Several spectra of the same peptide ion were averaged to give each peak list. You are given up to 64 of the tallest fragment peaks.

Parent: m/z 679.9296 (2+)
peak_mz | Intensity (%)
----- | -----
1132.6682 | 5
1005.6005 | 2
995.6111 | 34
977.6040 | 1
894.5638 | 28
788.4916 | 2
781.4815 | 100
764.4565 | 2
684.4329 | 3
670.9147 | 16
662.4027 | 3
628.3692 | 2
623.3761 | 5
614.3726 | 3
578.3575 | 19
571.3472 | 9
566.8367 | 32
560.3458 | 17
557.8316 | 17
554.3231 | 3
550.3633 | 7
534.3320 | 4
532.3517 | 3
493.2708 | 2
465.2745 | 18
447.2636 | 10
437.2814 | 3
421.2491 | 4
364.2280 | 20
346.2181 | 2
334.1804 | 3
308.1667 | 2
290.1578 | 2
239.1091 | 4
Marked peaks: 571.35 (y5), 684.43 (y6), 781.48 (y7), 894.56 (y8), 995.61 (y9), 1132.67 (y10), 566.84 (y10^2), 623.38 (y11^2), 364.23 (b3), 465.27 (b4), 578.36 (b5), 788.49 (b7), 554.32 (y5-17), 764.46 (y7-17), 977.60 (y9-18), 557.83 (y10-18^2), 614.37 (y11-18^2), 346.22 (b3-18), 447.26 (b4-18), 560.35 (b5-18), 437.28 (a4), 550.36 (a5), 670.91 (parent-18^2), 239.11 (int HT)
Suggested sequence: LLHTLPLPSVLR [0.99]
PTMs: none; Elemental formula: C64H111N17O15; Intensity explained: 93%

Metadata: In terms of species, the sample is from Zea mays. Fragmentation technique: CID.